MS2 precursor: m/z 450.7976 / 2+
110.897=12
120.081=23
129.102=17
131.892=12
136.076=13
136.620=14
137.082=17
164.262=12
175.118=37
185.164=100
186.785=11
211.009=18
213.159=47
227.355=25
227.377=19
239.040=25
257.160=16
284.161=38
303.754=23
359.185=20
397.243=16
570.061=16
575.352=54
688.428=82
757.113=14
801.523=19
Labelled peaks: y_1 at 175.118, y_5 at 575.352, y_6 at 688.428, y_7 at 801.523, b_2 at 213.159, y_2-17 at 257.160, a_2 at 185.164
Best match: VLLSTIVR - 0.98
Modifications: none
Calculated mass: 899.5804 Da
Error: +0.3 ppm
Matched intensity: 51%
Backbone bonds with an ion: 4 of 7
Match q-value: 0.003
Organism: Drosophila melanogaster
Precursor neutral mass: 899.581 Da

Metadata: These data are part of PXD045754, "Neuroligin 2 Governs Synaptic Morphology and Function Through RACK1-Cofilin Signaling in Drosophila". The sample was obtained from Drosophila melanogaster. The sample: extract: affinity pull-down. The digesting enzyme was trypsin. Acquisition details: instrument Q Exactive, fragmentation HCD.